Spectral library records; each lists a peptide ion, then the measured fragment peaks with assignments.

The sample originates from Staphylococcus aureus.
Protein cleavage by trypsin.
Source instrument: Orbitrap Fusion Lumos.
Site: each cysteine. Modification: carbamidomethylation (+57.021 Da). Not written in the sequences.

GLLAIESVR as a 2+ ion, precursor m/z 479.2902
143.117	216	a2
157.133	63	int(LA-CO)
171.112	139	b2
175.118	51	y1
185.127	62	int(LA)
239.174	35	?
242.149	21	?
257.160	13	y2-NH3
274.186	13	y2
284.196	159	b3
314.170	10	int(AIE)
327.236	15	a4
344.192	27	y3-NH3
355.233	46	b4
361.218	125	y3
383.191	10	?
472.250	15	y4-H2O
473.238	15	y4-NH3
490.261	311	y4
585.336	11	y5-H2O
603.345	658	y5
657.359	17	y6-NH3
674.382	999	y6
787.466	486	y7
939.568	29	?
Posterior probability: 99%

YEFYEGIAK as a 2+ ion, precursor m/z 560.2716
119.632	12	?
120.081	56	Imm-F
129.103	31	y1-H2O
136.075	871	Imm-Y
138.327	13	?
147.044	23	?
147.113	55	y1
151.080	16	?
181.549	16	?
202.086	79	?
218.150	120	y2
223.808	22	?
223.841	19	?
247.108	33	?
254.151	24	?
265.118	692	a2
283.144	67	int(FY-CO)
293.113	350	b2
300.155	42	int(EGI)
311.139	54	int(FY)
331.235	35	y3
349.753	23	?
350.135	78	int(YEG)
388.257	185	y4
406.339	24	?
435.229	43	?
440.183	59	b3
463.218	45	int(YEGI)
497.207	134	int(FYEG)
517.299	182	y5
582.295	96	?
608.240	35	?
610.272	35	?
680.365	358	y6
827.435	999	y7
938.464	45	y8-H2O
956.481	363	y8
Posterior probability: 99%

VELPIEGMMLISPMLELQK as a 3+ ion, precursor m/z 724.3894
129.102	56	y1-H2O
136.075	82	?
138.698	44	?
143.026	52	?
147.113	68	y1
182.080	59	?
183.149	125	int(LP-CO)
200.136	59	?
201.123	211	a2
211.143	76	int(LP)
215.139	69	int(EL-CO)
222.553	63	?
229.118	411	b2
243.134	94	int(EL)
258.145	69	y2-NH3
262.139	73	?
340.187	102	int(ELP)
342.200	134	b3
358.159	78	?
397.210	101	int(PIEG)
426.805	72	?
429.741	179	y7^2
471.230	152	int(PMLE)
500.268	85	y4-NH3
517.295	156	y4
528.246	111	int(PIEGM)
558.257	108	?
584.307	117	int(PMLEL)
584.999	80	?
630.379	216	y5
659.289	178	int(PIEGMM)
681.384	103	b6
738.409	126	b7
761.428	210	y6
772.385	144	?
803.480	134	?
858.472	999	y7
869.438	308	b8
885.454	169	?
945.508	972	y8
1000.486	380	b9
1058.590	213	y9
1171.679	145	y10
1302.704	162	y11
Posterior probability: 99%

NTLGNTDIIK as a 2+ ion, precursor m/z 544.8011
125.094	16	?
129.065	18	?
129.102	35	y1-H2O
130.085	43	y1-NH3
143.081	65	?
147.112	72	y1
171.076	87	?
178.267	39	?
180.014	26	?
186.087	32	?
187.144	90	?
188.102	265	a2
190.614	25	?
197.129	48	?
198.087	84	b2-H2O
199.071	23	b2-NH3
216.097	250	b2
226.117	34	?
239.113	37	?
260.196	61	y2
283.177	46	?
284.158	58	?
311.171	53	b3-H2O
329.181	53	b3
373.280	72	y3
388.144	49	int(GNTD)
483.213	36	b5-NH3
488.310	42	y4
501.231	166	?
513.786	39	?
589.359	54	y5
596.300	44	?
614.307	59	?
666.370	47	?
703.395	89	y6
710.377	52	?
760.266	31	?
760.420	999	y7
774.417	48	?
850.464	62	?
873.503	780	y8
984.537	92	?
Posterior probability: 99%